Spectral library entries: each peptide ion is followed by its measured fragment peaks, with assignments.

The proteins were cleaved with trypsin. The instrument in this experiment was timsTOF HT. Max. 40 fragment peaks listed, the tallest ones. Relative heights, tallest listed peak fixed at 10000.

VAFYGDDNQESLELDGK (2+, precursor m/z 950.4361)
[318.1824:894] = b(3)
[319.1537:291]
[319.1618:366] = y(3)
[432.2479:928] = y(4)
[453.2523:471] = a(4)
[481.2431:499] = b(4)
[491.2101:224]
[532.3090:607]
[532.3181:353]
[543.2780:272] = y(5)-H2O
[561.2888:659] = y(5)
[653.2921:445] = b(6)
[710.3170:276] = y(13)²⁺
[725.2957:332]
[745.4166:422]
[749.2988:268]
[761.4017:238]
[761.4046:389] = y(7)
[866.3832:459]
[890.4566:363] = y(8)
[900.8940:257] = y(16)²⁺
[940.9678:379]
[1018.5051:228] = y(9)
[1247.5781:406] = y(11)
[1419.6194:395] = y(13)
[1582.6931:2173] = y(14)
[1619.7919:436]
[1638.8210:451]
[1694.8158:627]
[1711.7356:246] = y(15)-H2O
[1729.7572:3181] = y(15)
[1800.7947:630] = y(16)
[1800.8049:802]
[1833.9281:448]
[1863.8940:327]
[1881.8374:1589]
[1881.9033:2000]
[1898.9274:8618]
[1899.8652:10000] = parent
[1901.9529:1031]
Estimated confidence: 99%

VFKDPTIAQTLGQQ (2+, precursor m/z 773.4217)
[315.1287:564] = y(3)-NH3
[332.1550:985] = y(3)
[445.2380:1038] = y(4)
[490.2650:2007] = b(4)
[500.7778:592] = b(9)²⁺
[546.2888:2030] = y(5)
[555.3152:652]
[571.3227:450]
[599.3181:679]
[626.3492:673]
[674.3498:1359] = y(6)
[674.3571:596]
[688.3672:486] = b(6)
[723.8800:581] = y(13)²⁺
[745.3864:3491] = y(7)
[764.8989:634] = parent-NH3²⁺
[783.4353:519] = b(7)-H2O
[801.4502:4058] = b(7)
[802.4435:690]
[858.4735:601] = y(8)
[872.4835:1664] = b(8)
[1000.5461:773] = b(9)
[1000.5577:738]
[1055.5526:557]
[1056.5767:618] = y(10)
[1083.5874:963] = b(10)-H2O
[1101.5956:1718] = b(10)
[1196.6617:671] = b(11)-H2O
[1214.6681:1015] = b(11)
[1271.7018:648] = b(12)
[1288.7217:807]
[1399.7600:1483] = b(13)
[1442.7014:1720]
[1509.7924:575]
[1527.8251:978]
[1529.8274:927]
[1544.7847:2357]
[1545.6877:568]
[1545.7363:1332]
[1545.8312:10000] = parent
Estimated confidence: 99%